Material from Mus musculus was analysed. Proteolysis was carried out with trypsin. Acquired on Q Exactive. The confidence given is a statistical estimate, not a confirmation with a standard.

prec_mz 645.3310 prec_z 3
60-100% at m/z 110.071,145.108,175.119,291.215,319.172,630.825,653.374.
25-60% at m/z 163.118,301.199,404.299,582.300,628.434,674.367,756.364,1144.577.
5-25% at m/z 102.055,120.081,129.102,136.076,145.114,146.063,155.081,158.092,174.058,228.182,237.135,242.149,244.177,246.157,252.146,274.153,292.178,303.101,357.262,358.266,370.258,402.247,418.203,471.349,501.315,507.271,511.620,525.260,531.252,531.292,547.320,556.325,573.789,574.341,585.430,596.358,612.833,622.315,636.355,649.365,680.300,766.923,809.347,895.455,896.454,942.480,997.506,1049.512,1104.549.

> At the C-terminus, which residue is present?
It is arginine (R).

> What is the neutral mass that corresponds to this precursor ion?
Take the m/z, subtract 1.00728, multiply what remains by 3, and you get 1932.971 Da.

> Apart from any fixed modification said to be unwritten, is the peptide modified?
Yes, acetylation on the N-terminus and an iTRAQ 4-plex tag on K4.

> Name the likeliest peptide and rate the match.
[Acetyl]-MEVK[iTRAQ4plex]PPPGRPQPDSGR
Confidence: high, 90%

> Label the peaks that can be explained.
- 175.119: y1
- 319.172: y3
- 531.252: y5
- 756.364: y7
- 582.300: y11++
- 630.825: y12++
- 766.923: y13++
- 511.620: y13+++
- 174.058: b1
- 303.101: b2
- 674.367: b4
- 158.092: y1-NH3
- 1049.512: y10-NH3
- 525.260: y10-NH3++
- 573.789: y11-NH3++
- 622.315: y12-NH3++
- 146.063: a1
- 501.315: internal EVK[iTRAQ4plex]
- 102.055: Imm-E
- 145.108: cleaved tag